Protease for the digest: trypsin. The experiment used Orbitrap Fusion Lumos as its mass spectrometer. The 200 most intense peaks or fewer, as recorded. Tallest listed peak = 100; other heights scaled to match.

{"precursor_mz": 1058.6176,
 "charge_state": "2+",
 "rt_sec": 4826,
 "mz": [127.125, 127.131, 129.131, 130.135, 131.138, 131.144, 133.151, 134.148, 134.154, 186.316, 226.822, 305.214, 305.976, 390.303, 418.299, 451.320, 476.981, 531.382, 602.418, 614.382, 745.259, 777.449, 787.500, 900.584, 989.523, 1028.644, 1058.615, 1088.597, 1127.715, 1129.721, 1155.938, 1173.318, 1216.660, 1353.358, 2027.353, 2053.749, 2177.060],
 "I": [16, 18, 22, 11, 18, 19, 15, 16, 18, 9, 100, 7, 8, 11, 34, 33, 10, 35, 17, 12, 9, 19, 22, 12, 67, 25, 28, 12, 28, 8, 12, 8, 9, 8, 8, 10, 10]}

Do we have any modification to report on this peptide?
Yes. The peptide carries the following: a TMTpro tag on the N-terminus and a TMTpro tag on K13.

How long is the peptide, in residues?
It has 13 residues.

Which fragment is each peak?
451.320 is y1 +K(+304.21), 614.382 is y2 +Y, 777.449 is y3 +Y, 989.523 is y5 +PD, 1088.597 is y6 +V, 1216.660 is y7 +Q, 418.299 is b1 +(+304.21)-I, 531.382 is b2 +I, 602.418 is b3 +A, 787.500 is b5 +GQ, 900.584 is b6 +I, 1028.644 is b7 +Q, 1127.715 is b8 +V, 390.303 is a1, 1058.615 is prec²⁺, 305.214 is whole tag, 127.125 is reporter ion, 127.131 is reporter ion, 129.131 is reporter ion, 130.135 is reporter ion, 131.138 is reporter ion, 131.144 is reporter ion, 133.151 is reporter ion, 134.148 is reporter ion, 134.154 is reporter ion

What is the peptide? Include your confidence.
(+304.21)-IIAGQIQVPDYYK(+304.21)
Reliability: 99%

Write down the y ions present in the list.
y1, y2, y3, y5, y6 and y7.